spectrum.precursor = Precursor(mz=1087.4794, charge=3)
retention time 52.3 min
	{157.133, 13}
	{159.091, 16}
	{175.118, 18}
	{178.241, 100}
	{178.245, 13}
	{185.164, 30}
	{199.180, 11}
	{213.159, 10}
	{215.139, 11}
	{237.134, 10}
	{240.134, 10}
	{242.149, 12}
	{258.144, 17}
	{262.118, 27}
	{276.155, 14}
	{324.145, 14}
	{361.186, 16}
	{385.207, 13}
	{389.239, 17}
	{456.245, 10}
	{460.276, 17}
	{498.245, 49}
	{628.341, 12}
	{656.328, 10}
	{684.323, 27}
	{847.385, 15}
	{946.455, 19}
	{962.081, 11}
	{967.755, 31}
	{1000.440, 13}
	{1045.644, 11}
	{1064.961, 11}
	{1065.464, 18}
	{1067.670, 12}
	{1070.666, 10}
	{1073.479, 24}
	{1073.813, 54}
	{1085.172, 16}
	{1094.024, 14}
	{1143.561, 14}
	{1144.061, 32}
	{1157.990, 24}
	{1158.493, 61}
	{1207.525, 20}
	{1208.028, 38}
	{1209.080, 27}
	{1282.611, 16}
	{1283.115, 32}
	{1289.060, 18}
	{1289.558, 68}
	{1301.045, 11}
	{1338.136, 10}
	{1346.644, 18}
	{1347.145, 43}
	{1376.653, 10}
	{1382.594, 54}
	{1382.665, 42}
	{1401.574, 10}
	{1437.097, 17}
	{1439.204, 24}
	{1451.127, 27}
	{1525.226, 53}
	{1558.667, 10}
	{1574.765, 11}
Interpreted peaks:
276.155  y2
389.239  y3
460.276  y4
1064.961  y19++
1157.990  y21++
1207.525  y22++
1289.060  y23++
1000.440  y26+++
262.118  b2
361.186  b3
498.245  b4
684.323  b5
847.385  b6
946.455  b7
258.144  y2-H2O
656.328  a5
385.207  AALE internal
159.091  imm W
1065.464  y19++ isotope
1158.493  y21++ isotope
1208.028  y22++ isotope
Rank 1: (+43.01)-AFVHWYVGEGMEEGEFSEAREDMAALEK
How sure: less likely, 35%
Runners-up: none close

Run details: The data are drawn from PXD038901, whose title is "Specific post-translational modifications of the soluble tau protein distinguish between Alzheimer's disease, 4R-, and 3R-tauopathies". The origin of the sample is Homo sapiens. Sample details: material: post mortem brain cortex. Proteolysis was carried out with trypsin. How were the spectra acquired? On Orbitrap Fusion Lumos, using HCD.